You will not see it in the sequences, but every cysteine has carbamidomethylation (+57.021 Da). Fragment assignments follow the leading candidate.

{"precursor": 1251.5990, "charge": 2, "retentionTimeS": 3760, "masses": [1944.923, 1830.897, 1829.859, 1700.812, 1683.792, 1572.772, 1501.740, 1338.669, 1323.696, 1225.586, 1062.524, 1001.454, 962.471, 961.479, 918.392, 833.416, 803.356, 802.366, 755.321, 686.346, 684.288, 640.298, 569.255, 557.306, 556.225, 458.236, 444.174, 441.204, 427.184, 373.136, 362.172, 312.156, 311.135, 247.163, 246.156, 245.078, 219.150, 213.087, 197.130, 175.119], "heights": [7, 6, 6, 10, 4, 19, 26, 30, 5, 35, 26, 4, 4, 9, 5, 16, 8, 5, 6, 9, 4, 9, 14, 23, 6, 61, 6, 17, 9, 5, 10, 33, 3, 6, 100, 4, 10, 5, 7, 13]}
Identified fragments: 246.156 y2, 458.236 y4, 1225.586 y10, 312.156 int. VDP, 1338.669 y11, 1062.524 y9, 1501.740 y12, 557.306 y5, 1572.772 y13, 833.416 y7, 569.255 int. PVDEQ, 175.119 y1, 362.172 b3, 219.150 a2, 640.298 int. PVDEQA, 427.184 int. DPVD, 686.346 y6, 961.479 y8, 197.130 int. PV, 1829.859 y15, 444.174 int. DEQA, 213.087 int. DP, 373.136 int. DEQ, 802.366 b7, 1001.454 b9, 1683.792 y14-NH3, 245.078 int. DE
Candidate: FVDPVDEQAYLYTQFEVPDAR 99%
Theoretical neutral mass: 2501.1751 Da
Share of listed intensity explained: 85%
Bond coverage: 15 of 20
Organism: Streptomyces peucetius
Measured neutral mass: 2501.183 Da

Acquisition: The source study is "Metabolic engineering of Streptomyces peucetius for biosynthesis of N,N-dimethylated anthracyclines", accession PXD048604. Organism(s): Streptomyces peucetius subsp. caesius. Protein digestion was performed with trypsin. The instrument was Q Exactive HF, and the fragmentation method was HCD.